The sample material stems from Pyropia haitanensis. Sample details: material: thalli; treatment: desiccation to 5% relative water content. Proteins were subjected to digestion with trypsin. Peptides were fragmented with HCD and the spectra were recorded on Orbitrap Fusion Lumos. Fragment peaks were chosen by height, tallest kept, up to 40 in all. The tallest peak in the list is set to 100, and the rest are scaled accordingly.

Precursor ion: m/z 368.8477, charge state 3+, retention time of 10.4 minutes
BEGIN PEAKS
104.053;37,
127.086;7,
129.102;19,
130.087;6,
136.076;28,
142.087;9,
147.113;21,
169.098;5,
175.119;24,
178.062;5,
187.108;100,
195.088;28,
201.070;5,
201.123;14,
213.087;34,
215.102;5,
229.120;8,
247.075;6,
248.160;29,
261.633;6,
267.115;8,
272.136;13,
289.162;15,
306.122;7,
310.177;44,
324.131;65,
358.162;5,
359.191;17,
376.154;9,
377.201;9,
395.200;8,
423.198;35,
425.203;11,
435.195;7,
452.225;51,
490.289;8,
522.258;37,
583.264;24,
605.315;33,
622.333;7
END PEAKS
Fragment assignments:
y1 175.119
y2 289.162
y3 452.225
y4 583.264
b2 195.088
b3 324.131
b4 423.198
y2-17 272.136
y3-17 435.195
b3-18 306.122
int(EV-28) 201.123
int(EV) 229.120
M immonium 104.053
Y immonium 136.076
Putative IDs:
- GHEVVMYNR, almost certain
Elemental formula: C47H73N15O14S
Precursor mass error: +2.8 ppm
Explained intensity: 44%
Cleavages seen: 7 of 8
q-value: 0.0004
Protein: Uncharacterized protein (I4F81_000227, A0ACC3BI61)
Residues: 370-378
Precursor neutral mass: 1103.521 Da